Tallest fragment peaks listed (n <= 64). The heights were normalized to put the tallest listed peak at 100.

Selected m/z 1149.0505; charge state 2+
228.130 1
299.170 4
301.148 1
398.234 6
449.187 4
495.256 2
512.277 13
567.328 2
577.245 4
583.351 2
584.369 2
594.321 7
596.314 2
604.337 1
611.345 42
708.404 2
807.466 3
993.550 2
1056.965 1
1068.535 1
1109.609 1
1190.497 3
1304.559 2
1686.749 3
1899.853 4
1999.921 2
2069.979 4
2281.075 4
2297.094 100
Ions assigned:
611.345  b6
512.277  b5
594.321  b6-NH3
398.234  b4
577.245  y4
2069.979  y17
1899.853  y15
299.170  b3
449.187  y3
807.466  b8
1190.497  y9
1686.749  y13
708.404  b7
583.351  a6
495.256  b5-NH3
1304.559  y10
993.550  b9
228.130  b2
Suggested sequence: [+57.0215]-GIAVNVPVWNPENC[+57.0215]IQC[+57.0215]NR
Reliability: favoured, 70%
Precursor neutral mass: 2296.086 Da

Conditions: Cleavage enzyme: trypsin.